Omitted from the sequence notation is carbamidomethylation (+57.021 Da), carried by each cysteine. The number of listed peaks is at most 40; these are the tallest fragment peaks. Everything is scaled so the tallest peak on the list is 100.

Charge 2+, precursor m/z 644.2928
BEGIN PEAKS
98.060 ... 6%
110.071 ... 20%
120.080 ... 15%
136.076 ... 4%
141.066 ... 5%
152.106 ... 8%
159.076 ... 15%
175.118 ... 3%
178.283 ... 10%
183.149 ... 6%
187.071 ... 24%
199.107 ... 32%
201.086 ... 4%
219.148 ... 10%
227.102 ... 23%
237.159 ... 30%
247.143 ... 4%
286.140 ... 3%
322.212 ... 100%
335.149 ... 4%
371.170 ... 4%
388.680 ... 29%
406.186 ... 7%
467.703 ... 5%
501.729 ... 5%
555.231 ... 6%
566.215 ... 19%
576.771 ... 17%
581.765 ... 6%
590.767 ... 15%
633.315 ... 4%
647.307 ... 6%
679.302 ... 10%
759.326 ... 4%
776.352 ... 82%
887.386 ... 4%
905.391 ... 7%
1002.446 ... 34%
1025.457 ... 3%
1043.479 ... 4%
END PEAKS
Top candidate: GEVPEPLCACR
Confidence: 0.99
Other possibilities: n/a
Modifications: only the fixed ones; Chemical formula: C52H86N16O18S2; Calculated mass: 1286.5747 Da; Precursor error: -2.9 ppm; Backbone bonds with an ion: 9 of 10; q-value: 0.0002; Source protein: Kazal-type serine protease inhibitor domain-containing protein 1 (KAZALD1, Q96I82); Protein positions: 119-129; Neutral mass: 1286.571 Da; Order taken from the database: G1-E2
Fragment ions: {"159.076": "a2", "175.118": "y1", "187.071": "b2", "199.107": "internal PE-CO", "227.102": "internal PE", "286.140": "b3", "335.149": "y2", "388.680": "y6++", "406.186": "y3", "501.729": "y8++", "566.215": "y4", "679.302": "y5", "759.326": "y6-NH3", "776.352": "y6", "887.386": "y7-H2O", "905.391": "y7", "1002.446": "y8"}

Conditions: Taxon: Homo sapiens. Conditioned media from leader and follower cultures; label-free LC-MS/MS proteomics on Orbitrap Fusion Lumos, searched against human UniProtKB/Swiss-Prot. Recorded for this sample: material: conditioned medium; strain: follower subpopulation. Digested with trypsin. For these measurements the instrument was Thermo Orbitrap Fusion Lumos Tribrid and fragmentation was done by HCD.